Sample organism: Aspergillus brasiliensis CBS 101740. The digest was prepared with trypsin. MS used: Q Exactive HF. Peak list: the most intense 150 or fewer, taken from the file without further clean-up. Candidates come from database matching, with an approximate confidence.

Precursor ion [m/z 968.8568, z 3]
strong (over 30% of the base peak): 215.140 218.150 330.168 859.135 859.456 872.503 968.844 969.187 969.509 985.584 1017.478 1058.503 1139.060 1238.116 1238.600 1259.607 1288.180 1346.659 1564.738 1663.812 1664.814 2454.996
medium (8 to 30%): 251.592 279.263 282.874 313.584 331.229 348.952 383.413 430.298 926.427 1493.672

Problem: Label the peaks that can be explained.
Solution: 218.15 [y(2)]; 331.23 [y(3)]; 430.30 [y(4)]; 872.50 [y(8)]; 985.58 [y(9)]; 1288.18 [y(22)++]; 859.14 [y(22)+++]; 215.14 [b(2)]; 330.17 [b(3)]; 1259.61 [b(10)]; 1346.66 [b(11)]; 1493.67 [b(12)]; 1564.74 [b(13)]; 1663.81 [b(14)]; 1139.06 [b(19)++]; 1238.12 [b(21)++]; 1664.81 [b(14) isotope]

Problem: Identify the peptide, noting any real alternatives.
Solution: TLDPEVRDWFSFAVQKLDEVVVIAK (confident)